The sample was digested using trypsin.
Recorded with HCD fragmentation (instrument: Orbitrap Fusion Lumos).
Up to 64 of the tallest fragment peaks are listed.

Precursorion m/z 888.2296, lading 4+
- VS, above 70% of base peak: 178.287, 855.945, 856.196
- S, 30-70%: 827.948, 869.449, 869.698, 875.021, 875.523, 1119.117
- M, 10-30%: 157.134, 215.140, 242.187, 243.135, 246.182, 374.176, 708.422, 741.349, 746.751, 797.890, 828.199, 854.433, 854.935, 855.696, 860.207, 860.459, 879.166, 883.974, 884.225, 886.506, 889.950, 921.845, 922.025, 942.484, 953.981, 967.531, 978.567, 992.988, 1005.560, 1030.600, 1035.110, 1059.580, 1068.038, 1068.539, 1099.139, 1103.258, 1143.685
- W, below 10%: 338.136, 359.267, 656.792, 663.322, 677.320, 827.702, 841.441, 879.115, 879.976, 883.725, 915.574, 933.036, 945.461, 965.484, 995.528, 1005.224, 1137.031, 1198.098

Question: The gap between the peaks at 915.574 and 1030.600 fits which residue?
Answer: They sit 115.026 apart, and that matches aspartate (D) (residue mass 115.027).

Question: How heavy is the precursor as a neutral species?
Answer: Neutral mass = 4 × (m/z − 1.00728) = 3548.889 Da.

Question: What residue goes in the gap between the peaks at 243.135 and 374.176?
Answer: Difference 131.041, in line with methionine (M) (residue mass 131.040).

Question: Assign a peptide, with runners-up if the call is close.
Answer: LEMYLHEAQTHQLLAQLDSGKLDC[Carbamidomethyl]VILALVK (confident, 99%)

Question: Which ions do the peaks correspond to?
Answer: {"246.182": "y2", "359.267": "y3", "915.574": "y8", "1030.600": "y9", "1143.685": "y10", "708.422": "y13^2", "886.506": "y16^2", "922.025": "y17^2", "978.567": "y18^2", "1035.110": "y19^2", "1099.139": "y20^2", "921.845": "y25^3", "967.531": "y26^3", "1005.224": "y27^3", "1059.580": "y28^3", "1103.258": "y29^3", "827.702": "y29^4", "243.135": "b2", "374.176": "b3", "677.320": "b11^2", "741.349": "b12^2", "797.890": "b13^2", "854.433": "b14^2", "889.950": "b15^2", "953.981": "b16^2", "1068.038": "b18^2", "879.115": "b23^3", "965.484": "b25^3", "945.461": "b16-NH3^2", "215.140": "a2", "883.725": "parent-H2O^4", "883.974": "parent-NH3^4", "854.935": "b14^2 isotope", "884.225": "parent-NH3^4 isotope", "1005.560": "y27^3 isotope", "1068.539": "b18^2 isotope"}